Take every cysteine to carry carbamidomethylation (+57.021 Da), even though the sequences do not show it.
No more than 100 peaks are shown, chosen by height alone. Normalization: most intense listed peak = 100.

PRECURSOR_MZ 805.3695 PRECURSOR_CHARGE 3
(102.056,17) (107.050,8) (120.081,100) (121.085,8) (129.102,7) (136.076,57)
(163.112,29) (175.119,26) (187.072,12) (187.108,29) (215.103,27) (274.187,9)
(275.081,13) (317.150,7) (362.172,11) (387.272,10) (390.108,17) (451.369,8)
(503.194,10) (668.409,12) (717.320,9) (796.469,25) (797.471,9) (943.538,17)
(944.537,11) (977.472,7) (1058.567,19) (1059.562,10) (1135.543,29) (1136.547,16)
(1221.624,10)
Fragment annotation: 102.056: E immonium; 120.081: F immonium; 121.085: F immonium isotope; 136.076: Y immonium; 175.119: y1; 187.072: internal GE; 274.187: y2; 275.081: b2; 387.272: y3; 390.108: b3; 503.194: b4; 668.409: y6; 796.469: y7; 797.471: y7 isotope; 943.538: y8; 944.537: y8 isotope; 1058.567: y9; 1059.562: y9 isotope; 1221.624: y10
Candidates: {"NCDLFEEVGEYDFQN(-nh3)ALIVR": "moderate"}
Precursor neutral mass: 2413.087 Da

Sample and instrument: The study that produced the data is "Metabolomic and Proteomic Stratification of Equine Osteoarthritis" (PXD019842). Sampled organism(s): Equus caballus. Conditions of this sample: material: synovial fluid; extract: native (no depletion). The digesting enzyme was trypsin. Acquisition was done on Q Exactive.